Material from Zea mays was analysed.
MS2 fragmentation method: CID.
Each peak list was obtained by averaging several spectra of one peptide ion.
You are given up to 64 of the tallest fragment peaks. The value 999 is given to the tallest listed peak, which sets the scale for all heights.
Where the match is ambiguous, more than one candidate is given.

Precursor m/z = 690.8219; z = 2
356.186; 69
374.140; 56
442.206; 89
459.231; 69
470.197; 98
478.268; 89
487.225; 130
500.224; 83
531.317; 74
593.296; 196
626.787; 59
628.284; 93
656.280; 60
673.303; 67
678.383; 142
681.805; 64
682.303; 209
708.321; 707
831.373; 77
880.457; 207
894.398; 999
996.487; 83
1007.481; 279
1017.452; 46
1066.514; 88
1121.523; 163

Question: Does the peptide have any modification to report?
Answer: No, there is none to report.

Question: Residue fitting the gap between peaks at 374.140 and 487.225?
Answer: The two peaks differ by 113.085; this matches leucine or isoleucine (L/I), residue mass 113.084.

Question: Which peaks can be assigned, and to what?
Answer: y4 at 478.27, y5 at 593.30, y6 at 708.32, y7 at 894.40, y8 at 1007.48, y9 at 1121.52, y10(2+) at 626.79, b4 at 374.14, b5 at 487.23, b6 at 673.30, b5-17 at 470.20, b6-17 at 656.28, a5 at 459.23, precursor-18(2+) at 681.81, precursor-17(2+) at 682.30

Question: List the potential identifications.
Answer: GAMNLWDDFVGR
Certainty: 99%

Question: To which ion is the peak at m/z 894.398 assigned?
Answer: m/z 894.398 is labelled y7, which refers to the last 7 residues (WDDFVGR), charge 1+.